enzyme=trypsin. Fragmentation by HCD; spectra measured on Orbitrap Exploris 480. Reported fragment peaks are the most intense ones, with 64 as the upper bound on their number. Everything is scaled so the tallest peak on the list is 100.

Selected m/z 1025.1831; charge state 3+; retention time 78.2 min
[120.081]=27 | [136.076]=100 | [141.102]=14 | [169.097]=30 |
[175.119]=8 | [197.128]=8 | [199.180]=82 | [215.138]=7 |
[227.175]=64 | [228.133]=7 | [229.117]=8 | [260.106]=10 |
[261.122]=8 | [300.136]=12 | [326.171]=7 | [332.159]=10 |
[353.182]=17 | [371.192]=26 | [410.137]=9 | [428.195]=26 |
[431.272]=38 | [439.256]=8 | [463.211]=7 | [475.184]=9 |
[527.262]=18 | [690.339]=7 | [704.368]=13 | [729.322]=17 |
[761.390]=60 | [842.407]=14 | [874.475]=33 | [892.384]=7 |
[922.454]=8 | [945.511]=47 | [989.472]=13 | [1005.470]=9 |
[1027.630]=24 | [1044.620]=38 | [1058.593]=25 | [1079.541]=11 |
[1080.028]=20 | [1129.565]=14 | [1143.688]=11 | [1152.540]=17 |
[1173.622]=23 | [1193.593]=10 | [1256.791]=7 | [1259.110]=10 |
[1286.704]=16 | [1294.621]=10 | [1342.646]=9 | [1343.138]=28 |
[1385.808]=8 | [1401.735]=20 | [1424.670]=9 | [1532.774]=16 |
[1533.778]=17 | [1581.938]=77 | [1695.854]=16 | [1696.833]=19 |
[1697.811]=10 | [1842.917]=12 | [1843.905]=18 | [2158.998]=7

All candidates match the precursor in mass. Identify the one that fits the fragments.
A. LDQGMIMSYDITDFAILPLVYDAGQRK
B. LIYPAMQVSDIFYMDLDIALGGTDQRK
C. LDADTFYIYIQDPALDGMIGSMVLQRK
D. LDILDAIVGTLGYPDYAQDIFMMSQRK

Final answer: B, LIYPAMQVSDIFYMDLDIALGGTDQRK.

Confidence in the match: 99%
Annotation: 120.081 Imm-F, 136.076 Imm-Y, 141.102 internal-PA-CO, 169.097 internal-PA, 199.180 a2, 227.175 b2, 228.133 internal-QV, 229.117 internal-DI, 260.106 internal-MQ, 261.122 internal-YP, 300.136 internal-PAM, 332.159 internal-YPA, 410.137 internal-YMD, 428.195 internal-PAMQ, 431.272 y3, 475.184 internal-MDLD, 527.262 internal-PAMQV, 704.368 y6, 761.390 y7, 874.475 y8, 945.511 y9, 1058.593 y10, 1173.622 y11, 1286.704 y12, 1342.646 y24++, 1401.735 y13, 1532.774 y14, 1533.778 y14 M+1, 1842.917 y16, 1843.905 y16 M+1